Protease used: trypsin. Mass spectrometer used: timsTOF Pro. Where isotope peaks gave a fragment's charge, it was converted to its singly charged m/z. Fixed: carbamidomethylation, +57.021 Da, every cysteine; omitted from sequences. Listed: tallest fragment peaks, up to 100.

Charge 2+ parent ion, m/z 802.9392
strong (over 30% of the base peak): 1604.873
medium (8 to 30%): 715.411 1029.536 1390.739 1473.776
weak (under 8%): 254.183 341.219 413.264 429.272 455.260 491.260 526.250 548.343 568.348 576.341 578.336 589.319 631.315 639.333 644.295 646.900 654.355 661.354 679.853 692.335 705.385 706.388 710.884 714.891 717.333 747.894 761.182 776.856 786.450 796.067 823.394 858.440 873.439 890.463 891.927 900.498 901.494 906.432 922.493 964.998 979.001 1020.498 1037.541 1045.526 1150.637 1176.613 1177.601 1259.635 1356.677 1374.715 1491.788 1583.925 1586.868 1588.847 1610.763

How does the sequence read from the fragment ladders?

The precursor at m/z 802.9392, charge 2+, has a neutral mass of 1603.864 Da.

y ions, from the C-terminus, starting at water plus a proton (19.018):
y ion 455.260: +436.242 = an unassigned stretch
y ion 568.348: +113.088 = L/I
y ion 715.411: +147.063 = F
y ion 786.450: +71.039 = A
y ion 900.498: +114.048 = N
y ion 1029.536: +129.038 = E
y ion 1176.613: +147.077 = F
y ion 1390.739: +214.126 = possibly L/I + T (order not shown)
y ion 1491.788: +101.049 = T
Last y ion to MH+: 113.08 = L/I

b ladder as read from the N-terminus, with a proton (1.007) as the base:
b ion 429.272: +428.265 = an unassigned stretch
b ion 576.341: +147.069 = F
b ion 705.385: +129.044 = E
b ion 890.463: +185.078 = possibly A + N, or G + Q (order not shown)
b ion 1037.541: +147.078 = F
b ion 1374.715: +337.174 = an unassigned stretch
b ion 1473.776: +99.061 = V
Step from the final b ion to the whole peptide (MH+ - H2O): 113.08 = L/I

The complement of y 455.260 lies 224.10 from b 1374.715: possibly H + S (order not shown)

Partial sequence: LT[214.126 Da]FENAFL[224.10 Da]VL. I and L are not distinguished.

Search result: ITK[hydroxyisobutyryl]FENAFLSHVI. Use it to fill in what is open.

The gap of 214.126 is K[hydroxyisobutyryl], calculated 214.132.
The gap of 224.10 is SH, calculated 224.091.
The whole peptide comes to 1603.861 Da, against 1603.864 measured.

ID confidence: highly likely
Interpreted peaks: 455.260 = y4; 568.348 = y5 +L; 715.411 = y6 +F; 786.450 = y7 +A; 900.498 = y8 +N; 1029.536 = y9 +E; 1176.613 = y10 +F; 1390.739 = y11 +K[hydroxyisobutyryl]; 1491.788 = y12 +T; 429.272 = b3 +ITK[hydroxyisobutyryl]; 576.341 = b4 +F; 705.385 = b5 +E; 890.463 = b7 +NA; 1037.541 = b8 +F; 1374.715 = b11 +LSH; 1473.776 = b12 +V; 873.439 = b7-NH3; 1020.498 = b8-NH3; 548.343 = a4; 1604.873 = prec